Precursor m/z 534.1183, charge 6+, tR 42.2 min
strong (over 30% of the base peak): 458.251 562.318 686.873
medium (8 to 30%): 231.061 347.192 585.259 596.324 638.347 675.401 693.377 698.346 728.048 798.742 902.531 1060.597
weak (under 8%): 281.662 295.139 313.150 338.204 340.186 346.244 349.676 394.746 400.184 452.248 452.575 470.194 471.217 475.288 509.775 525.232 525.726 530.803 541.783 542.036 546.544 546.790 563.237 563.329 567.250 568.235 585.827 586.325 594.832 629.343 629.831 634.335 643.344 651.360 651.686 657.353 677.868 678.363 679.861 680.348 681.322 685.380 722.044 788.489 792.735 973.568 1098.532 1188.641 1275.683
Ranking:
1. ELRPQGLPRPKPERDAEPDPDLPGGGLHR - weak, 60%
Identified fragments: 340.19 is y10^3 | 347.19 is y7^2 | 452.25 is y9-H2O^2 | 509.78 is y10^2 | 596.32 is y6 | 657.35 is b17^3 | 693.38 is y7 | 728.05 is b19^3 | 798.74 is b21^3

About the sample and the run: Sample from Mus musculus. The study asks which proteins bind ARAF in NRAS-mutated mouse melanoma cells. Endogenous ARAF was immunoprecipitated from ARAF-only cells (BRAF and CRAF double knockout, 5 replicates) and from control cells with shRNA knockdown of ARAF (4 replicates). The immune complexes were compared by label-free quantitative LC-MS/MS. Experimental condition: strain: NRAS-mutated mouse melanoma cells; material: cultured melanoma cells; medium: HAM F-12 with 10% fetal bovine serum; extract: anti-ARAF immunoprecipitation, on-bead tryptic digest. Proteolysis: trypsin. Peptides were fragmented with HCD and the spectra were recorded on Q Exactive HF-X.